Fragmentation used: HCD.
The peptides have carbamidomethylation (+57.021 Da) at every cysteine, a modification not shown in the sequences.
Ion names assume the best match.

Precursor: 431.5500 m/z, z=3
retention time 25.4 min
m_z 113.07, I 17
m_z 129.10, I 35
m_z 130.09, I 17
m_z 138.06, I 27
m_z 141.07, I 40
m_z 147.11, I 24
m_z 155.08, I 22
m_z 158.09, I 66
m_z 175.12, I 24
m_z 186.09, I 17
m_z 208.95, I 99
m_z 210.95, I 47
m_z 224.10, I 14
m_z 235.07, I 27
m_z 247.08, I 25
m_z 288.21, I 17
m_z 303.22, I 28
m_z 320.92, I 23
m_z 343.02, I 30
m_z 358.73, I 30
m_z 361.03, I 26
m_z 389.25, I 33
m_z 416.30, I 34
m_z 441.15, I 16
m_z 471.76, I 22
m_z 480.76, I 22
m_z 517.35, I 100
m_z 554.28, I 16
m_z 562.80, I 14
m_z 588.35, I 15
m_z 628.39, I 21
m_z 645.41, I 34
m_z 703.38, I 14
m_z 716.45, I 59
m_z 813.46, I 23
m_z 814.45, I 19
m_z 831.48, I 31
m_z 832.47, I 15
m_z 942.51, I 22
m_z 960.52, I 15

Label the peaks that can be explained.
y1	147.11
y2	303.22
y3	416.30
y4	517.35
y5	645.41
y6	716.45
y6(2+)	358.73
y7	831.48
y8	960.52
y8(2+)	480.76
y9(2+)	554.28
b2	186.09
y1-18	129.10
y1-17	130.09
y5-17	628.39
y7-18	813.46
y7-17	814.45
y8-18	942.51
y8-18(2+)	471.76
a2	158.09

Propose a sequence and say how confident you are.
NAM[+15.9949]EDAQTLRK (0.99)

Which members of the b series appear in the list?
b2.

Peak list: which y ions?
y1, y2, y3, y4, y5, y6, y7, y8 and y9.

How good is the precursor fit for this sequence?
Since the calculated m/z is 431.5470, the error works out to +7.0 ppm.